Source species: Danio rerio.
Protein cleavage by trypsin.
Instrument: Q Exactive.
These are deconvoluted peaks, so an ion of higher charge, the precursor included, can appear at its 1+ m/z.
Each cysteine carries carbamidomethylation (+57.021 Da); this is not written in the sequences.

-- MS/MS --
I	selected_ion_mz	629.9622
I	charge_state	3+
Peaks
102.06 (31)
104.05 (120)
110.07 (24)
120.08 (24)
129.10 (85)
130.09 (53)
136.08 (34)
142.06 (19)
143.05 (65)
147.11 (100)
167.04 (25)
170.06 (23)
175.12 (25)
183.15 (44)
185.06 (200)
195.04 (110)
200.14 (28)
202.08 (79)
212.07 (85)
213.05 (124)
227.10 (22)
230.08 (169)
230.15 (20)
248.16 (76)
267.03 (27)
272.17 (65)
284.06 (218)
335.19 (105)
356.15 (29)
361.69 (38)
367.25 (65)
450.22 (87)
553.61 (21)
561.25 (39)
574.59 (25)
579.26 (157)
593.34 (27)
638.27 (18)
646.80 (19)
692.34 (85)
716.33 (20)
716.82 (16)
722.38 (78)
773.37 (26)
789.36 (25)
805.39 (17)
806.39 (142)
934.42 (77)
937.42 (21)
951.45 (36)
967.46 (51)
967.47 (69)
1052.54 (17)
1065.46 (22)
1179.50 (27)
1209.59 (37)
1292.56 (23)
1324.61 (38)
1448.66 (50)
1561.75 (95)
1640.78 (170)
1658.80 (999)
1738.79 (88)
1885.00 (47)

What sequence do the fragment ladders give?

The precursor ion (m/z 629.9622, charge 3+) has a neutral mass of 1886.865 Da.

y series (read from the C-terminus; start 19.018, water plus a proton):
y1 147.11: +128.09 = K
y2 248.16: +101.05 = T
y3 335.19: +87.03 = S
y4 450.22: +115.03 = D
y5 579.26: +129.04 = E
y6 692.34: +113.08 = L/I
y7 806.39: +114.05 = N
y 1292.56: +486.17 = a gap that this step does not resolve
y 1448.66: +156.10 = R
y 1561.75: +113.09 = L/I
y 1658.80: +97.05 = P
End of the y ladder to MH+: 229.07 = possibly D + N

With a proton (1.007) as the starting point, the b ladder from the N-terminus reads:
b2 230.08: +229.07 = possibly D + N
b 951.45: +721.37 = a gap that this step does not resolve

b 951.45 plus y 1292.56 differs from the neutral mass plus two protons by 355.13 = a gap that this step does not resolve
b 951.45 plus y 806.39 differs from the neutral mass plus two protons by 131.04 = M

Reading, N- to C-terminus: [gap 229.07]PLR[gap 355.13]MNLEDSTK (unresolved stretches are given as masses). Mass does not tell L from I, so L stands for either.

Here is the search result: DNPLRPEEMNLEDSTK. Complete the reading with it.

DN accounts for the 229.07 gap (calc. 229.070).
PEE accounts for the 355.13 gap (calc. 355.138).
Peptide mass: 1886.868 Da (calculated).

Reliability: 99%
Fragment ions:
m/z 147.11: y1
m/z 248.16: y2
m/z 335.19: y3
m/z 450.22: y4
m/z 579.26: y5
m/z 692.34: y6
m/z 806.39: y7
m/z 1292.56: y11
m/z 1448.66: y12
m/z 1561.75: y13
m/z 1658.80: y14
m/z 553.61: y14^3+
m/z 230.08: b2
m/z 951.45: b8
m/z 129.10: y1-H2O
m/z 130.09: y1-NH3
m/z 230.15: y2-H2O
m/z 561.25: y5-H2O
m/z 789.36: y7-NH3
m/z 638.27: y11-NH3^2+
m/z 716.33: y12-NH3^2+
m/z 1640.78: y14-H2O
m/z 212.07: b2-H2O
m/z 213.05: b2-NH3
m/z 805.39: b7-NH3
m/z 934.42: b8-NH3
m/z 1065.46: b9-NH3
m/z 1179.50: b10-NH3
m/z 202.08: a2
m/z 227.10: PE internal
m/z 356.15: PEE internal
m/z 367.25: PLR internal
m/z 593.34: PLRPE internal
m/z 722.38: PLRPEE internal
m/z 102.06: imm. E
m/z 104.05: imm. M